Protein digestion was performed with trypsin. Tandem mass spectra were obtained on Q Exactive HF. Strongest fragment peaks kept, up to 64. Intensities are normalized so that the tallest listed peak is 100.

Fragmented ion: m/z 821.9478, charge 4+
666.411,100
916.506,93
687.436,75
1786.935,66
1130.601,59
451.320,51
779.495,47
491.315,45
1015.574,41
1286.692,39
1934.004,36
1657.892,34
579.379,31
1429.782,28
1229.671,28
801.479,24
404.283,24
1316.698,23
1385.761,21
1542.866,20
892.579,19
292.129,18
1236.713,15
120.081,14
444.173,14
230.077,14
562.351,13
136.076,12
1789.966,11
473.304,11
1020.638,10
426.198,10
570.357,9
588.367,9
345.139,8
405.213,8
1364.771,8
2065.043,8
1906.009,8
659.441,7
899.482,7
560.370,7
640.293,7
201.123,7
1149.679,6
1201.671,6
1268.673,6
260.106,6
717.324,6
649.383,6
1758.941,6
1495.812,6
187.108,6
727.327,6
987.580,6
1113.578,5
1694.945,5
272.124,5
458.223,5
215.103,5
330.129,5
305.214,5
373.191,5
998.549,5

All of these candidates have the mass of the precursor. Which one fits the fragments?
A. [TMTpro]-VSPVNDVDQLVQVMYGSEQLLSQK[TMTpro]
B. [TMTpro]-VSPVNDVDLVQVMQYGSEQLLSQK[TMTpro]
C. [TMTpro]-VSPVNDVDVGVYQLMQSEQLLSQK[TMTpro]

The answer is C.

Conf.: 99%
Peak assignments: 451.320 = y1+, 579.379 = y2+, 666.411 = y3+, 779.495 = y4+, 892.579 = y5+, 1020.638 = y6+, 1149.679 = y7+, 1236.713 = y8+, 1364.771 = y9+, 1495.812 = y10+, 404.283 = b1+, 491.315 = b2+, 588.367 = b3+, 687.436 = b4+, 801.479 = b5+, 916.506 = b6+, 1015.574 = b7+, 1130.601 = b8+, 1229.671 = b9+, 1286.692 = b10+, 1385.761 = b11+, 1789.966 = b14+, 562.351 = y2-NH3+, 649.383 = y3-NH3+, 473.304 = b2-H2O+, 570.357 = b3-H2O+, 899.482 = b6-NH3+, 998.549 = b7-NH3+, 1113.578 = b8-NH3+, 1268.673 = b10-H2O+, 560.370 = a3+, 659.441 = a4+, 987.580 = a7+, 1201.671 = a9+, 187.108 = internal DV-CO, 201.123 = internal LS, 215.103 = internal DV, 230.077 = internal ND, 260.106 = internal MQ, 272.124 = internal DVG, 292.129 = internal YQ, 330.129 = internal DVD, 345.139 = internal QSE, 373.191 = internal QLM, 405.213 = internal YQL, 426.198 = internal PVND, 444.173 = internal NDVD, 458.223 = internal SEQL, 640.293 = internal PVNDVD, 136.076 = imm(Y), 305.214 = tag ion